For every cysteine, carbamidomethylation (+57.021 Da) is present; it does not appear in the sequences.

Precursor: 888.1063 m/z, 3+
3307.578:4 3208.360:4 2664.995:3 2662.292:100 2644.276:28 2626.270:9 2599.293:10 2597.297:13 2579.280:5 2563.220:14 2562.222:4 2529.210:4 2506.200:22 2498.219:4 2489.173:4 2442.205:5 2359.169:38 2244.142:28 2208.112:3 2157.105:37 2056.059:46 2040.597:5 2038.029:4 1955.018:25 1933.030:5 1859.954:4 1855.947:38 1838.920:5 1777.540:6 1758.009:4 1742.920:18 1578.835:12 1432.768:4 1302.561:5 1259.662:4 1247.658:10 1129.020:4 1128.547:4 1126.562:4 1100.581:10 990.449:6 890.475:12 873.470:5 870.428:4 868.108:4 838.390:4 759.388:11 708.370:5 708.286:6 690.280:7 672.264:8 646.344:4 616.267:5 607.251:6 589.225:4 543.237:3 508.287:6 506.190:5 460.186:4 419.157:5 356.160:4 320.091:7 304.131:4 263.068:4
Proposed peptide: VGM(+15.99)DSTTVNYFALFEVINHSFVR
P(correct): 0.99
Theoretical neutral mass: 2661.2897 Da; Matched intensity: 68%; Backbone bonds with an ion: 14 of 22; From protein: Sorting nexin-27 (Snx27, Q3UHD6); Taxon: Mus musculus; Measured neutral mass: 2661.297 Da; Order taken from the database: N9-Y10, F11-A12, E15-I17, N18-H19, S20-R23
Assigned peaks:
internal M(+15.99)D: 263.068
b3: 304.131
internal GM(+15.99)D: 320.091
b4: 419.157
b5: 506.190
y4: 508.287
b6-CH4SO: 543.237
b6-H2O: 589.225
b7-H2O: 690.280
b7: 708.286
y6: 759.388
y9: 1100.581
y10: 1247.658
b12: 1302.561
y13: 1578.835
y15-NH3: 1838.920
y15: 1855.947
y16: 1955.018
y17-H2O: 2038.029
y17: 2056.059
y18: 2157.105
y19: 2244.142
y20: 2359.169
y21-CH4SO: 2442.205
y21-NH3: 2489.173
y21: 2506.200
y22: 2563.220
p: 2662.292

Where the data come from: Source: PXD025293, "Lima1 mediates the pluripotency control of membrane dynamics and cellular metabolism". The biological material was derived from Mus musculus. Proximity-biotinylated lysates (1 mg) digested with LysC/trypsin; biotinylated peptides enriched with anti-biotin antibody beads; C18 Stage tips; nanoElute C18 90 min gradient; timsTOF Pro positive mode PASEF. Recorded for this sample: treatment: proximity-dependent biotinylation of Lima1 interactors; extract: anti-biotin antibody enrichment of biotinylated peptides. Digested with trypsin. These spectra were measured on timsTOF Pro. Where isotope peaks gave a fragment's charge, it was converted to its singly charged m/z.